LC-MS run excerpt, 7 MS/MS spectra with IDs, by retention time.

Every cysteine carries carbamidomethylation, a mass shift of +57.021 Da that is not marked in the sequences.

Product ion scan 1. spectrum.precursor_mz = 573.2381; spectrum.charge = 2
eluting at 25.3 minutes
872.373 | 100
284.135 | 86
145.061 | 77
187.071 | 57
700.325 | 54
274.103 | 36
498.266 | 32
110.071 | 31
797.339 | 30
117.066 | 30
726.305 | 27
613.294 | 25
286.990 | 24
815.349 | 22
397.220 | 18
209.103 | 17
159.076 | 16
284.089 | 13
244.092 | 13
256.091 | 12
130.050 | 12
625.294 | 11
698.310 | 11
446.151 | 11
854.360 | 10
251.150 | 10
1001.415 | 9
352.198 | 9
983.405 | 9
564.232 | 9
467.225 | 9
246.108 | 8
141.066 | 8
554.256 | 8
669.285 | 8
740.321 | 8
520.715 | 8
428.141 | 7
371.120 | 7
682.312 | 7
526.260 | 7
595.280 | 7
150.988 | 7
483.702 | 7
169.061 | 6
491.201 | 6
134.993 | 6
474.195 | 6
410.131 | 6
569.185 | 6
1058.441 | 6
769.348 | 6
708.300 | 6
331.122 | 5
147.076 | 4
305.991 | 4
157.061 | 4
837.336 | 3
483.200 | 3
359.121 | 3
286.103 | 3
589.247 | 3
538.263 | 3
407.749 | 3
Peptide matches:
1. SGEGDSDTLHAG (almost certain, 99%)
Mods: none
Chemical formula: C44H68N14O22
Theoretical neutral mass: 1144.4633 Da
Measured neutral mass: 1144.462 Da
Explained peaks: 110.071 Imm-H | 117.066 a2 | 145.061 b2 | 147.076 y2 | 159.076 GE-CO internal | 169.061 GE-H2O internal | 187.071 GE internal | 209.103 HA internal | 244.092 GEG internal | 246.108 a3 | 251.150 LH internal | 256.091 b3-H2O | 274.103 b3 | 284.135 y3 | 331.122 b4 | 352.198 TLH internal | 359.121 GEGD internal | 397.220 y4 | 428.141 b5-H2O | 446.151 b5 | 467.225 DTLH internal | 491.201 b10-H2O++ | 498.266 y5 | 520.715 y11-H2O++ | 564.232 parent-H2O++ | 595.280 y6-H2O | 613.294 y6 | 682.312 y7-H2O | 700.325 y7 | 797.339 y8-H2O | 815.349 y8 | 854.360 y9-H2O | 872.373 y9 | 983.405 y10-H2O | 1001.415 y10 | 1058.441 y11

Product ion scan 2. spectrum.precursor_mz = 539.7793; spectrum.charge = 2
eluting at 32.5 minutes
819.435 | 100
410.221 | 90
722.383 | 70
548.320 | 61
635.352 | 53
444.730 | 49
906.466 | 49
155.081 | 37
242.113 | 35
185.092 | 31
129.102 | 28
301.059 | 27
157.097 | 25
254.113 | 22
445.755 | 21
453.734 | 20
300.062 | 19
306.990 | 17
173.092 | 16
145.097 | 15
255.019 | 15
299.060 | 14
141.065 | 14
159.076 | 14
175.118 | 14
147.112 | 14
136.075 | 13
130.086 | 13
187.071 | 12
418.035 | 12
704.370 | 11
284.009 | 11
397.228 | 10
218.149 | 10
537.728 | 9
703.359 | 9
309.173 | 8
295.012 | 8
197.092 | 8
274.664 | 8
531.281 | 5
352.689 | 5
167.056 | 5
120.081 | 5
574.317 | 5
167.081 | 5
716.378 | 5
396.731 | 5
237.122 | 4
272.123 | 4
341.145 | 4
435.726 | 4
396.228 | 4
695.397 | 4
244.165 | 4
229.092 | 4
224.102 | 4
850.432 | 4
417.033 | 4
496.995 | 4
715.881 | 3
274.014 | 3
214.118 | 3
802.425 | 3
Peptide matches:
1. ATSPSSPLYR (almost certain, 99%)
Mods: none
Chemical formula: C47H75N13O16
Theoretical neutral mass: 1077.5455 Da
Measured neutral mass: 1077.544 Da
Explained peaks: 136.075 Imm-Y | 145.097 a2 | 155.081 b2-H2O | 157.097 SP-CO internal | 167.081 SP-H2O internal | 173.092 b2 | 175.118 y1 | 185.092 SP internal | 242.113 b3-H2O | 254.113 SPS-H2O internal | 272.123 SPS internal | 309.173 y5-H2O++ | 352.689 y6-H2O++ | 410.221 y7++ | 444.730 y8-H2O++ | 453.734 y8++ | 548.320 y4 | 635.352 y5 | 704.370 y6-H2O | 722.383 y6 | 819.435 y7 | 906.466 y8

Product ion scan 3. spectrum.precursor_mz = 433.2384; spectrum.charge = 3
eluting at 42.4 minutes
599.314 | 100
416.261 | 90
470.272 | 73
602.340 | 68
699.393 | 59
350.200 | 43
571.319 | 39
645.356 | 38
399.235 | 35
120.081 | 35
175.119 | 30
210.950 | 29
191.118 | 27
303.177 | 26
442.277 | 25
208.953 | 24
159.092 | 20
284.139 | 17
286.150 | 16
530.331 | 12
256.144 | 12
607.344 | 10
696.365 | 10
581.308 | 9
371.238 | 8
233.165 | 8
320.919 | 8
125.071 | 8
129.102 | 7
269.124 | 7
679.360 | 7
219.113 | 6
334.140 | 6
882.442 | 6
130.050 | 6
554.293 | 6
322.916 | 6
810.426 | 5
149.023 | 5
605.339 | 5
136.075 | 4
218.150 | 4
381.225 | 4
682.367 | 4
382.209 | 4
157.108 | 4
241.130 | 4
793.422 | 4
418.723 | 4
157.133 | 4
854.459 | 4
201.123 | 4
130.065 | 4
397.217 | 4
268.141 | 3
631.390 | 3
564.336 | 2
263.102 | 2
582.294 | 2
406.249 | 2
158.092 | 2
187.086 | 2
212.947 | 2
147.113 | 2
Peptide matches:
1. RELAEPWLQR (almost certain, 99%)
Mods: none
Chemical formula: C58H92N18O16
Theoretical neutral mass: 1296.6939 Da
Measured neutral mass: 1296.693 Da
Explained peaks: 157.108 y1-H2O | 158.092 y1-NH3 | 159.092 Imm-W | 175.119 y1 | 191.118 b3-H2O++ | 256.144 PW-CO internal | 268.141 b2-H2O | 269.124 b2-NH3 | 284.139 PW internal | 286.150 b2 | 303.177 y2 | 350.200 y5++ | 371.238 a3 | 381.225 b3-H2O | 382.209 b3-NH3 | 399.235 b3 | 416.261 y3 | 442.277 a4 | 470.272 b4 | 571.319 a5 | 581.308 b5-H2O | 599.314 b5 | 602.340 y4 | 682.367 y5-NH3 | 696.365 b6 | 699.393 y5 | 810.426 y6-H2O | 882.442 b7

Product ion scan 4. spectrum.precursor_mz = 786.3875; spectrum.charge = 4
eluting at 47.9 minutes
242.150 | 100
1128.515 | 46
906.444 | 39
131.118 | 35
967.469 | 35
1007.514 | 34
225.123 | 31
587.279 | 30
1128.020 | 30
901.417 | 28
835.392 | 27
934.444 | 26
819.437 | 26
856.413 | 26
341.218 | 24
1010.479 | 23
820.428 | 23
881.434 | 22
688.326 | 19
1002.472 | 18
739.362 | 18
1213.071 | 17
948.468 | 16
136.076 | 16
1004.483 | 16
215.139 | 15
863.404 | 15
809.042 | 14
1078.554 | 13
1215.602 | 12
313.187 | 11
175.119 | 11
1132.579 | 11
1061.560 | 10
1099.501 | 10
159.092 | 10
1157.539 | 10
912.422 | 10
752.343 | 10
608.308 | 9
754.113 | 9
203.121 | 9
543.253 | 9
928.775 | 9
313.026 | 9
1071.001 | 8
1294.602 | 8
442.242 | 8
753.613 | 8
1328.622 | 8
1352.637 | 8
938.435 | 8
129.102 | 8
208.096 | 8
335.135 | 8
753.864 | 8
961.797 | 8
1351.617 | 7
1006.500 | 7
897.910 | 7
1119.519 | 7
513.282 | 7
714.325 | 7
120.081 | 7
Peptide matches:
1. LQVVNYGIGGHYEPHFDHATSPSSPLYR isolated at M+1 (highly likely, 90%)
Mods: none
Chemical formula: C143H205N39O42
Theoretical neutral mass: 3140.5104 Da
Measured neutral mass: 3141.521 Da (M+1 peak)
Explained peaks: 120.081 Imm-F | 136.076 Imm-Y | 175.119 y1 | 225.123 b2-NH3 | 242.150 b2 | 313.187 VVN internal | 335.135 NYG internal | 341.218 b3 | 608.308 y11++ | 714.325 y18+++ | 739.362 y13++ | 752.343 y20+++ | 809.042 y22+++ | 819.437 y7 | 856.413 y15++ | 863.404 y23+++ | 901.417 y24+++ | 906.444 b16++ | 912.422 y16-NH3++ | 934.444 y25+++ | 967.469 y26+++ | 1002.472 y17++ | 1007.514 y9 | 1071.001 y18++ | 1078.554 y10 | 1099.501 y19++ | 1119.519 y20-NH3++ | 1128.020 y20++ | 1128.515 y20++ iso1 | 1213.071 y22++ | 1215.602 y11 | 1294.602 y23++ | 1351.617 y24++

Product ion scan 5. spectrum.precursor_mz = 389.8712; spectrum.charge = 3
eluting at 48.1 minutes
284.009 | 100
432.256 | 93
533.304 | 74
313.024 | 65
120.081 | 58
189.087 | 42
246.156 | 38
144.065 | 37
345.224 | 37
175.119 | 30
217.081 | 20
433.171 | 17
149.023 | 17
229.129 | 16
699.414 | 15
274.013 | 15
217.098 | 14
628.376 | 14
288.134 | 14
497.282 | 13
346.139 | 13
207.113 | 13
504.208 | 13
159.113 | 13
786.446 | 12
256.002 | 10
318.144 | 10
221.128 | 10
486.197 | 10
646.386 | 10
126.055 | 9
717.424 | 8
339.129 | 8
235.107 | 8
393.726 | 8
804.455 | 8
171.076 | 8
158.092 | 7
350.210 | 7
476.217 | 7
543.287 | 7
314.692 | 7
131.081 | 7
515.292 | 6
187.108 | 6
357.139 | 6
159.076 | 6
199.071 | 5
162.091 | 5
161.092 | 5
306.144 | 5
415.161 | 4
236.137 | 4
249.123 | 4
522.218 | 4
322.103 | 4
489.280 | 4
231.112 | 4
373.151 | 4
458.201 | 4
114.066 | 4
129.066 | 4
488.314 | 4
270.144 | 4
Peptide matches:
1. DTFSALTSVAR (almost certain, 99%)
Mods: none
Chemical formula: C50H82N14O18
Theoretical neutral mass: 1166.5932 Da
Measured neutral mass: 1166.592 Da
Explained peaks: 120.081 Imm-F | 131.081 SA-CO internal | 158.092 y1-NH3 | 159.076 SA internal | 159.113 SV-CO internal | 175.119 y1 | 187.108 SV internal | 189.087 a2 | 199.071 b2-H2O | 207.113 FS-CO internal | 217.081 b2 | 217.098 FS-H2O internal | 221.128 TF-CO internal | 229.129 y2-NH3 | 231.112 TF-H2O internal | 235.107 FS internal | 246.156 y2 | 249.123 TF internal | 288.134 FSA-H2O internal | 306.144 FSA internal | 314.692 y6-H2O++ | 345.224 y3 | 346.139 b3-H2O | 350.210 y7-H2O++ | 393.726 y8-H2O++ | 432.256 y4 | 433.171 b4-H2O | 504.208 b5-H2O | 515.292 y5-H2O | 522.218 b5 | 533.304 y5 | 628.376 y6-H2O | 646.386 y6 | 699.414 y7-H2O | 717.424 y7 | 786.446 y8-H2O | 804.455 y8

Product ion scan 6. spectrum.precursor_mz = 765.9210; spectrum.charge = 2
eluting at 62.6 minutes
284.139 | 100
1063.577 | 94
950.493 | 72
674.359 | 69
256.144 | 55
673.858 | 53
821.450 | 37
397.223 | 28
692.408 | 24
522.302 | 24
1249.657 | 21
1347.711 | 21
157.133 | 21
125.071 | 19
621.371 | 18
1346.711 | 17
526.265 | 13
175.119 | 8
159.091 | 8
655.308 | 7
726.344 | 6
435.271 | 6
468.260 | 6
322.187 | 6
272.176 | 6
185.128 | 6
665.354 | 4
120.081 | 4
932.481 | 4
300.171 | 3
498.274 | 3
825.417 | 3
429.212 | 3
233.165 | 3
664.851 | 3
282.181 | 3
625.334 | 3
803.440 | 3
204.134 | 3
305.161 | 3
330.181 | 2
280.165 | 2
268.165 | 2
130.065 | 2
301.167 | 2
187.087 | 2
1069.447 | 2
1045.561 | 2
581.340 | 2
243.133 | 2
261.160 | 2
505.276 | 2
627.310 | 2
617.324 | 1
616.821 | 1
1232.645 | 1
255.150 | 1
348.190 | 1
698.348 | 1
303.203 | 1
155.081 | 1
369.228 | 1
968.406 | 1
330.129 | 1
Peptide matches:
1. AIPWLEEAVSLFR (almost certain, 99%)
Mods: none
Chemical formula: C73H111N17O19
Theoretical neutral mass: 1529.8242 Da
Measured neutral mass: 1529.827 Da
Explained peaks: 120.081 Imm-F | 157.133 a2 | 159.091 Imm-W | 175.119 y1 | 185.128 b2 | 233.165 LF-CO internal | 243.133 LE internal | 256.144 PW-CO internal | 261.160 LF internal | 272.176 WL-CO internal | 282.181 b3 | 284.139 PW internal | 300.171 WL internal | 305.161 y2-NH3 | 322.187 y2 | 330.129 EEA internal | 330.181 SLF-H2O internal | 348.190 SLF internal | 397.223 IPW internal | 429.212 WLE internal | 435.271 y3 | 468.260 b4 | 505.276 y4-NH3 | 522.302 y4 | 526.265 PWLE internal | 581.340 b5 | 616.821 y10-NH3++ | 617.324 y10-NH3++ iso1 | 621.371 y5 | 625.334 y10++ | 655.308 PWLEE internal | 664.851 y11-H2O++ | 665.354 y11-H2O++ iso1 | 673.858 y11++ | 674.359 y11++ iso1 | 692.408 y6 | 726.344 PWLEEA internal | 803.440 y7-H2O | 821.450 y7 | 932.481 y8-H2O | 950.493 y8 | 1045.561 y9-H2O | 1063.577 y9 | 1249.657 y10 | 1346.711 y11 | 1347.711 y11 iso1

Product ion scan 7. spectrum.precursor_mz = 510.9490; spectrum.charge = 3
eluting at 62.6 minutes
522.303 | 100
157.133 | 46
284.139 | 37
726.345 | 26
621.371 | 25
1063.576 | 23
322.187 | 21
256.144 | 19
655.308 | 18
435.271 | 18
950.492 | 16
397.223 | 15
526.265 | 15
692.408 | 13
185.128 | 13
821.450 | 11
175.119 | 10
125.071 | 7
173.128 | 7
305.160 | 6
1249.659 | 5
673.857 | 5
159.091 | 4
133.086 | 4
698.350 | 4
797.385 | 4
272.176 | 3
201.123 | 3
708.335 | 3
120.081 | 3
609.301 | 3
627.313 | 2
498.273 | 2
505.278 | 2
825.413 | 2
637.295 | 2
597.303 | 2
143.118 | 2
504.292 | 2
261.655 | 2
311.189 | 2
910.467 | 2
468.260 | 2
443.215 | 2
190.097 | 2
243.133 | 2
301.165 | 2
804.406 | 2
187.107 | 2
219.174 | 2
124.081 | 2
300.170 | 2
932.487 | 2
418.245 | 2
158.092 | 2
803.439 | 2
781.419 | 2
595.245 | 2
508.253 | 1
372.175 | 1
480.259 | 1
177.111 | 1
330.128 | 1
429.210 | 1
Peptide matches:
1. AIPWLEEAVSLFR (almost certain, 99%)
Mods: none
Chemical formula: C73H111N17O19
Theoretical neutral mass: 1529.8242 Da
Measured neutral mass: 1529.825 Da
Explained peaks: 120.081 Imm-F | 157.133 a2 | 158.092 y1-NH3 | 159.091 Imm-W | 173.128 SL-CO internal | 175.119 y1 | 185.128 b2 | 187.107 VS internal | 201.123 SL internal | 243.133 LE internal | 256.144 PW-CO internal | 261.655 y4++ | 272.176 WL-CO internal | 284.139 PW internal | 300.170 WL internal | 305.160 y2-NH3 | 311.189 y5++ | 322.187 y2 | 330.128 EEA internal | 372.175 LEE internal | 397.223 IPW internal | 418.245 y3-NH3 | 429.210 WLE internal | 435.271 y3 | 443.215 LEEA internal | 468.260 b4 | 504.292 y4-H2O | 522.303 y4 | 526.265 PWLE internal | 621.371 y5 | 655.308 PWLEE internal | 673.857 y11++ | 692.408 y6 | 726.345 PWLEEA internal | 803.439 y7-H2O | 821.450 y7 | 910.467 b8 | 932.487 y8-H2O | 950.492 y8 | 1063.576 y9 | 1249.659 y10

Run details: The sample originates from Homo sapiens. The method of fragmentation was HCD.